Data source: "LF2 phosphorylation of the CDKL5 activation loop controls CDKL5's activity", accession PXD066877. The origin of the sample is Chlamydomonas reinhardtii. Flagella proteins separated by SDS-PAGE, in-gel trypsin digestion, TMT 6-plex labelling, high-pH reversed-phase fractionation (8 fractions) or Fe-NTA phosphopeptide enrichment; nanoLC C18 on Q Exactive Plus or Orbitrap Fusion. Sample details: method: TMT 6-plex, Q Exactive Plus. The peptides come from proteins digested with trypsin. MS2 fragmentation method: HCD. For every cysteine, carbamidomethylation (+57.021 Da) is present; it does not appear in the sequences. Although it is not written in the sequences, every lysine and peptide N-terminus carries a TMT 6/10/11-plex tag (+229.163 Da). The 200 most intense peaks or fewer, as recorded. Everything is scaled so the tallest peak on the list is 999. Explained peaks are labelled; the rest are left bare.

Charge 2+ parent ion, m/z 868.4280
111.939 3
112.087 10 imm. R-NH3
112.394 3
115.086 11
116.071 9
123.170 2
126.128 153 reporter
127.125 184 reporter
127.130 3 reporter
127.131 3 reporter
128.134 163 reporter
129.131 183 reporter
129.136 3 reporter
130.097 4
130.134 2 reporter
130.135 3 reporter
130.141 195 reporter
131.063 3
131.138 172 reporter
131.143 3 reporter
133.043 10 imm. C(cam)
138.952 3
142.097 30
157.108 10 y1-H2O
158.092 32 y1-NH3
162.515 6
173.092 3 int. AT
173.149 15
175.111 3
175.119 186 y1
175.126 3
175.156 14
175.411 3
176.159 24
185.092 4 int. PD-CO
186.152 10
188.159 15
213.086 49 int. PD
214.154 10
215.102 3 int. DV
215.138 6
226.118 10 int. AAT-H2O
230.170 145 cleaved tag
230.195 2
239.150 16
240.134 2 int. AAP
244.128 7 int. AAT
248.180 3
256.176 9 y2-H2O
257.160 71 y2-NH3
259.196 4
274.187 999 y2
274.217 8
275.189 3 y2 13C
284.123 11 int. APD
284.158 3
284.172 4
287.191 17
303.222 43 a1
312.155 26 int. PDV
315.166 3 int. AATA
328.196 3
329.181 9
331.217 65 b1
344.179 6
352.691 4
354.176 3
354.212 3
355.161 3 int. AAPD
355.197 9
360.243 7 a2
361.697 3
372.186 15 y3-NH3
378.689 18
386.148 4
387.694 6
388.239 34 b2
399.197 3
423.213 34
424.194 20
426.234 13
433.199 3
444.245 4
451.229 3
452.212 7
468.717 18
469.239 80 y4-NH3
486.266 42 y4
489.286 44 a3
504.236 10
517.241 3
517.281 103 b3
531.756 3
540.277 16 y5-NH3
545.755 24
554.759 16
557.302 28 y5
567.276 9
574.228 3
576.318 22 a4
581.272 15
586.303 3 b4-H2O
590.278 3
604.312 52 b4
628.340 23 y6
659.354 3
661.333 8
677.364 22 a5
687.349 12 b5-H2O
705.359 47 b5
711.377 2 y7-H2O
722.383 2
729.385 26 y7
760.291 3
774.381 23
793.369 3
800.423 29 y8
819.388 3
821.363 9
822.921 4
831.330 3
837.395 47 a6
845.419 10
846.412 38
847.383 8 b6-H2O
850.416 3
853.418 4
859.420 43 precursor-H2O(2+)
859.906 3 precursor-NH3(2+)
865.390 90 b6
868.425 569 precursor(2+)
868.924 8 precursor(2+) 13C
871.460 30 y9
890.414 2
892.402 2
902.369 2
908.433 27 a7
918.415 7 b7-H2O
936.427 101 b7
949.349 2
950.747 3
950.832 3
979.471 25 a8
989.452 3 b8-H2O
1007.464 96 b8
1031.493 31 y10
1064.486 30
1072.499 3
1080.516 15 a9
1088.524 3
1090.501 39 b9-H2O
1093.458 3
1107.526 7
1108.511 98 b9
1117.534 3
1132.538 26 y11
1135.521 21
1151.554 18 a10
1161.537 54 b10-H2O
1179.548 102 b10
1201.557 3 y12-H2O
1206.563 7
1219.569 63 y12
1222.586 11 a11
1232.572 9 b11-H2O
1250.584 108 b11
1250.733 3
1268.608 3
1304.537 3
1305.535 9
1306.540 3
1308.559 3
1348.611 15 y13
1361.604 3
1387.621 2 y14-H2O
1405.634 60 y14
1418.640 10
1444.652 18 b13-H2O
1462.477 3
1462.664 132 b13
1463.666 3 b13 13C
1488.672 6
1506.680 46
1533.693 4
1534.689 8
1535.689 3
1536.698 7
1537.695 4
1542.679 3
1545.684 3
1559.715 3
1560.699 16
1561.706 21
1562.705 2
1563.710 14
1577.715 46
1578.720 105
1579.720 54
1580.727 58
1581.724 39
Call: TGESTCAATAAPDVR
Estimated probability: 0.99
Alternatives: none close
Bonds covered: 13 of 14; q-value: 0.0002; Protein match: Uncharacterized protein (CHLRE_13g564400v5, A8HRH3); Protein positions: 94-108; Organism: Chlamydomonas reinhardtii